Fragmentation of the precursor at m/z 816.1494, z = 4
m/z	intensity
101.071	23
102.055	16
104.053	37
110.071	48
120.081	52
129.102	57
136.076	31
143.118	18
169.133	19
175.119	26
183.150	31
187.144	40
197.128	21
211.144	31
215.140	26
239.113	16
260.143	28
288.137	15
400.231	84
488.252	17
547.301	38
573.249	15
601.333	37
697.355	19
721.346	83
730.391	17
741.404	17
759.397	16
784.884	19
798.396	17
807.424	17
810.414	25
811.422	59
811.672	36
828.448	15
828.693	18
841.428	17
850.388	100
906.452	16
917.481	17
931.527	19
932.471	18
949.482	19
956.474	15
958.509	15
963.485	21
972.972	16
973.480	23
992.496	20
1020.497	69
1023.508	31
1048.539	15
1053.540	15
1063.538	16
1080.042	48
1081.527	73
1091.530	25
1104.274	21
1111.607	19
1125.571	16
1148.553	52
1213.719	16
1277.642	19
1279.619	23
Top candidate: TLNPRDPESAPVYQLETAMGAGIEC(pam)FPGAR
Probability correct: 90%
Formula: C141H221N39O46S2
Matched intensity: 53%
Cleavages seen: 16 of 29
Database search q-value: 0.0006
Protein match: UTP--glucose-1-phosphate uridylyltransferase (Amuc_1741, B2UMK3)
Residues: 320-349
Organism: Akkermansia muciniphila
Precursor neutral mass: 3260.568 Da
Order taken from the database: T1-L2, N3-D6, P7-A10, P11-V12, Y13-Q14, E16-T17, A18-M19, P27-A29
Peak identities: 175.119: y1 | 400.231: y4 | 547.301: y5 | 721.346: y6 | 850.388: y7 | 963.485: y8 | 1020.497: y9 | 1091.530: y10 | 1148.553: y11 | 215.140: b2 | 697.355: b6 | 1081.527: b10 | 1277.642: b12 | 784.884: b14++ | 841.428: b15++ | 956.474: b17++ | 197.128: b2-H2O | 992.496: b9-H2O | 187.144: a2 | 488.252: int(PVYQ) | 601.333: int(PVYQL) | 101.071: imm. Q | 102.055: imm. E | 104.053: imm. M | 120.081: imm. F | 136.076: imm. Y

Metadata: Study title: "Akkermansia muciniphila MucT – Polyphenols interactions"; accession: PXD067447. Sample source (organism): Akkermansia muciniphila ATCC BAA-835. Sample details: strain: MucT (ATCC BAA-835); material: cells; medium: basal medium; treatment: vehicle control; time: 12 h. The peptides come from proteins digested with trypsin. Fragmentation: HCD; instrument: Orbitrap Exploris 480.